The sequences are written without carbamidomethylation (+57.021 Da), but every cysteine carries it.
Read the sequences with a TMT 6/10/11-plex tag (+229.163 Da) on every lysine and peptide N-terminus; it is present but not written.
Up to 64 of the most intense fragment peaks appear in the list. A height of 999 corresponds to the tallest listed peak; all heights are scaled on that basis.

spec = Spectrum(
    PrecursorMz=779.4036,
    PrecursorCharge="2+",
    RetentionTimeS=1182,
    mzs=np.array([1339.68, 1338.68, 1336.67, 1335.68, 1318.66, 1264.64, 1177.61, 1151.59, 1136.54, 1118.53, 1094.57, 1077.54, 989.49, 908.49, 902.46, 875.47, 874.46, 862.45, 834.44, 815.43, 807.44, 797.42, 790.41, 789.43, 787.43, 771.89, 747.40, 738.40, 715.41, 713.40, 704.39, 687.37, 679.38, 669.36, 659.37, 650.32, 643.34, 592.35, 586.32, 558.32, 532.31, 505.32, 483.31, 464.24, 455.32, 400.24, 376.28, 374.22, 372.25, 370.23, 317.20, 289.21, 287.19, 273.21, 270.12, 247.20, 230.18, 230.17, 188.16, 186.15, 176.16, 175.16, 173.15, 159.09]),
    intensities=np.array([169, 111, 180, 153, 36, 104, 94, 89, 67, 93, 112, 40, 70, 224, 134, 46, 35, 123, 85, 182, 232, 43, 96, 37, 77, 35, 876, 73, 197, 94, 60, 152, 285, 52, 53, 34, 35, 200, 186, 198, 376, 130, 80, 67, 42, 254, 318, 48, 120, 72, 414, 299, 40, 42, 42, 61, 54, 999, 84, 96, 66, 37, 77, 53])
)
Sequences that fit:
1) SM[Oxidation]WTQSSEK | high, 99%
Molecular formula: C61[13C]8H110N14[15N]2O22S; Calculated mass: 1556.7910 Da; Precursor mass error: +1.0 ppm; Intensity explained: 62%; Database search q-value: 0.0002; Taxon: Rattus norvegicus; Order not fixed by the main ion series: none
Peak labels: 376.28 [y1]; 505.32 [y2]; 592.35 [y3]; 679.38 [y4]; 807.44 [y5]; 908.49 [y6]; 1094.57 [y7]; 317.20 [b1]; 464.24 [b2]; 650.32 [b3]; 789.43 [y5-H2O]; 790.41 [y5-NH3]; 1077.54 [y7-NH3]; 1177.61 [y8-CH4SO]; 400.24 [b2-CH4SO]; 586.32 [b3-CH4SO]; 687.37 [b4-CH4SO]; 815.43 [b5-CH4SO]; 902.46 [b6-CH4SO]; 989.49 [b7-CH4SO]; 1118.53 [b8-CH4SO]; 289.21 [a1]; 747.40 [parent-CH4SO++]; 159.09 [Imm-W]; 230.17 [whole tag]

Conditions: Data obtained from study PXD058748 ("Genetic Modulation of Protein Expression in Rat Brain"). This sample is of Rattus norvegicus origin. Recorded for this sample: material: whole brain. The digesting enzyme was trypsin. MS/MS on Orbitrap Fusion, fragmentation by HCD.